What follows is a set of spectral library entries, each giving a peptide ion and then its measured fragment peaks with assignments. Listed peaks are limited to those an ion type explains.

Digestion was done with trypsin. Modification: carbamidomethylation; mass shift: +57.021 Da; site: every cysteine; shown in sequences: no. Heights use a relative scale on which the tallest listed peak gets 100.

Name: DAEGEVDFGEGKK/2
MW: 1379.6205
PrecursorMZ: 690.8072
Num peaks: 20
298.1002 3 b3-18
316.1080 5 b3
373.1328 2 b4
401.1639 1 internal GEVD
443.2569 1 y4-18
502.1730 8 b5
518.2901 4 y5
524.2510 1 y10-18^2
601.2448 5 b6
665.3558 9 y6
698.2582 1 b7-18
716.2704 2 b7
780.3840 9 y7
879.4524 11 y8
1008.5001 2 y9
1065.5173 3 y10
1176.5441 7 y11-18
1194.5604 1 y11
1265.5908 4 y12
1380.6163 100 precursor
How sure: almost certain, 99%